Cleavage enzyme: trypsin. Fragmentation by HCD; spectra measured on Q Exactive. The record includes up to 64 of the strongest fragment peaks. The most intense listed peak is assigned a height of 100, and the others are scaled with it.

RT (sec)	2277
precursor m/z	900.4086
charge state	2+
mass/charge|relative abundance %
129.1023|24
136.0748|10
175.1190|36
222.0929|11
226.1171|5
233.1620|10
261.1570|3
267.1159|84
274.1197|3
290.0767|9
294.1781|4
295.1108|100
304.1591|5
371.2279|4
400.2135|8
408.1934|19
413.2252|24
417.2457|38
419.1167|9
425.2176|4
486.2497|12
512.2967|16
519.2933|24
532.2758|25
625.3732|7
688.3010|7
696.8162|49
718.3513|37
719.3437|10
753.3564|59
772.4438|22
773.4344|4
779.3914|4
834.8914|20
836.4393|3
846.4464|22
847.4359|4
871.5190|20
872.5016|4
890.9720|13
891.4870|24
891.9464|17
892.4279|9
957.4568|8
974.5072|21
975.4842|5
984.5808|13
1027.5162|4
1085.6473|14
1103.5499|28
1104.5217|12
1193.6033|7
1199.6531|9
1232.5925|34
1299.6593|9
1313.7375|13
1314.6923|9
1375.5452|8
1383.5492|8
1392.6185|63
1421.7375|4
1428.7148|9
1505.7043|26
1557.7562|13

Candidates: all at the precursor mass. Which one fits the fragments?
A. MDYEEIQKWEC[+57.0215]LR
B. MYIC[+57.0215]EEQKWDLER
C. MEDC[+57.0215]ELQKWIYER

B, MYIC[+57.0215]EEQKWDLER.

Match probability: 0.99
Peak identities: 136.07 (immonium Y) | 175.12 (y1) | 267.12 (a2) | 274.12 (internal IC[+57.0215]) | 295.11 (b2) | 304.16 (y2) | 400.21 (y3-17) | 408.19 (b3) | 417.25 (y3) | 532.28 (y4) | 688.30 (y10-17^2) | 696.82 (y10^2) | 718.35 (y5) | 753.36 (y11^2) | 834.89 (y12^2) | 846.45 (y6) | 974.51 (y7) | 1103.55 (y8) | 1232.59 (y9) | 1392.62 (y10) | 1505.70 (y11)